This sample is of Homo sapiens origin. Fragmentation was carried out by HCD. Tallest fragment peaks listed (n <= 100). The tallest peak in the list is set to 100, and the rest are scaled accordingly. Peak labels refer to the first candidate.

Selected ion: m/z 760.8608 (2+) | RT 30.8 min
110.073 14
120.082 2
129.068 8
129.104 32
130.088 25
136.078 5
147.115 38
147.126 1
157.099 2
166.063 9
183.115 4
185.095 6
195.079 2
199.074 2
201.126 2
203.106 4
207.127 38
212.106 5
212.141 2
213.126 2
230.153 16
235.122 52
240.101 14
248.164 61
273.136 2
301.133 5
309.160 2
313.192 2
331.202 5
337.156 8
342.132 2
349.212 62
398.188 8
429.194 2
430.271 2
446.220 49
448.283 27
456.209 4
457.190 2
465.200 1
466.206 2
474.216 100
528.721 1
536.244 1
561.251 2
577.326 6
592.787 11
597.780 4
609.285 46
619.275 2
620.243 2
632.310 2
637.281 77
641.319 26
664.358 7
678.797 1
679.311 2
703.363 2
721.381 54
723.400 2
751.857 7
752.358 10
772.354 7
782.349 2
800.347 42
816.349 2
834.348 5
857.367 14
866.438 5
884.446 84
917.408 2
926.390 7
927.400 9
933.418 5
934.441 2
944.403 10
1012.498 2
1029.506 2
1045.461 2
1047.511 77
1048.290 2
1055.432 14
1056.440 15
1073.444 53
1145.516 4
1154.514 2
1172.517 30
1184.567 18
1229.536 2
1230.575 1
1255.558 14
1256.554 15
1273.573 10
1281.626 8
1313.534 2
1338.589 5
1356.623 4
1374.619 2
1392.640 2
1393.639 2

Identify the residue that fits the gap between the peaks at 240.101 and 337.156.
The separation is 97.055, consistent with proline (P) at residue mass 97.053.

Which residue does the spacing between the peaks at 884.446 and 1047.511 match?
gap=163.065; residue=tyrosine (Y); residue mass=163.063

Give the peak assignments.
{"147.115": "y1", "248.164": "y2", "349.212": "y3", "448.283": "y4", "577.326": "y5", "664.358": "y6", "721.381": "y7", "884.446": "y8", "1047.511": "y9", "1184.567": "y10", "592.787": "y10^2+", "1281.626": "y11", "641.319": "y11^2+", "240.101": "b2", "337.156": "b3", "474.216": "b4", "637.281": "b5", "800.347": "b6", "857.367": "b7", "944.403": "b8", "1073.444": "b9", "1172.517": "b10", "1273.573": "b11", "1374.619": "b12", "129.104": "y1-H2O", "130.088": "y1-NH3", "230.153": "y2-H2O", "331.202": "y3-H2O", "430.271": "y4-H2O", "866.438": "y8-H2O", "1029.506": "y9-H2O", "632.310": "y11-H2O^2+", "456.209": "b4-H2O", "457.190": "b4-NH3", "619.275": "b5-H2O", "926.390": "b8-H2O", "1055.432": "b9-H2O", "1154.514": "b10-H2O", "1255.558": "b11-H2O", "212.106": "a2", "309.160": "a3", "446.220": "a4", "609.285": "a5", "772.354": "a6", "751.857": "parent-H2O^2+", "752.358": "parent-NH3^2+", "183.115": "int VT-H2O", "185.095": "int TT-H2O", "201.126": "int VT", "203.106": "int TT", "207.127": "int PH-CO", "235.122": "int PH", "273.136": "int HY-CO", "301.133": "int HY", "398.188": "int PHY", "561.251": "int PHYY", "110.073": "imm(H)", "136.078": "imm(Y)", "1056.440": "b9-H2O 13C", "1256.554": "b11-H2O 13C"}

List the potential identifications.
- (-17.03)-QQPHYYGSEVTTK (prob. 99%)